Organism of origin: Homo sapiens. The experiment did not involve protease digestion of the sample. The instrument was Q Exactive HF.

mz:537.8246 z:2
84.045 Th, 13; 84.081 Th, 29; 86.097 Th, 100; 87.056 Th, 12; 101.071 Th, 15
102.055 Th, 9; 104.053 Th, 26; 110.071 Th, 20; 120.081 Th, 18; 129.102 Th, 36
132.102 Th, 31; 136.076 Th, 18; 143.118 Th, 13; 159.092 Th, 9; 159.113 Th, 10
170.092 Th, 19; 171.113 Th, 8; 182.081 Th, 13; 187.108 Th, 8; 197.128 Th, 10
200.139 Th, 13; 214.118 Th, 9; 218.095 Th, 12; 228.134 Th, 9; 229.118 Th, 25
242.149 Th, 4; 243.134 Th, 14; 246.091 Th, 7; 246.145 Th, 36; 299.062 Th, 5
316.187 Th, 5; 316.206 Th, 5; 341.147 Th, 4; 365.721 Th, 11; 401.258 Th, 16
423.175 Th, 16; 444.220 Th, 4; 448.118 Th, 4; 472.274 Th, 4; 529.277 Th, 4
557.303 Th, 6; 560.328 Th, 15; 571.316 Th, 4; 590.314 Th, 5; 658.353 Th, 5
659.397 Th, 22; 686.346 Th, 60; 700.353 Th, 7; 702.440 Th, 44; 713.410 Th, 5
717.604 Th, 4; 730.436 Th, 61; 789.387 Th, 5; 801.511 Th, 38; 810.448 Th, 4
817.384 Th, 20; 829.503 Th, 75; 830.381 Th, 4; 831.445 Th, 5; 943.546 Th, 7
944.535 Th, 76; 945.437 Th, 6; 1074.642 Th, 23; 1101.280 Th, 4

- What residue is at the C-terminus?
  It is leucine or isoleucine (L/I).

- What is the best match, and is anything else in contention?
  * KRFQVAVNL (prob. 0.99)

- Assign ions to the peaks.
  132.10 [y1]; 246.15 [y2]; 560.33 [b4]; 659.40 [b5]; 730.44 [b6]; 365.72 [b6++]; 829.50 [b7]; 943.55 [b8]; 472.27 [b8++]; 228.13 [y2-H2O]; 229.12 [y2-NH3]; 713.41 [b6-NH3]; 702.44 [a6]; 801.51 [a7]; 1074.64 [parent]; 84.05 [immonium Q-NH3]; 84.08 [immonium K-NH3]; 86.10 [immonium L/I]; 87.06 [immonium N]; 101.07 [immonium Q]; 120.08 [immonium F]
Probably co-isolated: ARTDLEMQI (2+), giving 444.22 [b4]; 557.30 [b5]; 686.35 [b6]; 817.38 [b7]